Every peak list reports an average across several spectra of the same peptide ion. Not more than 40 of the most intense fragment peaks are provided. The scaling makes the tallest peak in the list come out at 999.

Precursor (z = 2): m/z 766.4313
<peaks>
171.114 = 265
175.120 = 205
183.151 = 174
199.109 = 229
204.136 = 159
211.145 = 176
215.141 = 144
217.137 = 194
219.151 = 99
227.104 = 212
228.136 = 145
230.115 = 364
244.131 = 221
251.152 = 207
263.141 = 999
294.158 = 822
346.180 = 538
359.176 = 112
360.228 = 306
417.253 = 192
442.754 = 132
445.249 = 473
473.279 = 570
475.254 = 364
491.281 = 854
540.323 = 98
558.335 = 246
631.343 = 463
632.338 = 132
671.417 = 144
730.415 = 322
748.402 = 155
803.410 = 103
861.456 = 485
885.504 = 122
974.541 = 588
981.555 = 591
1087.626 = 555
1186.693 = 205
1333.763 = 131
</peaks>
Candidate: TPFVILMVGVN[+0.9840]GVGK - 99%
Chemical formula: C71H118N16O19S | Theoretical neutral mass: 1530.8480 Da | Share of listed intensity explained: 47% | Order taken from the database: T1-P2, G9-V10, G12-V13, G14-K15
Fragment annotation: y2+ = 204.136 | y4+ = 360.228 | y5+ = 475.254 | y7+ = 631.343 | y8+ = 730.415 | y9+ = 861.456 | y10+ = 974.541 | y11+ = 1087.626 | y12+ = 1186.693 | y13+ = 1333.763 | b2+ = 199.109 | b3+ = 346.180 | b4+ = 445.249 | b5+ = 558.335 | b6+ = 671.417 | b5-H2O+ = 540.323 | a2+ = 171.114 | a4+ = 417.253 | y7+ M+1 = 632.338

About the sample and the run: The biological source of the sample is Escherichia coli. MS2 fragmentation method: HCD.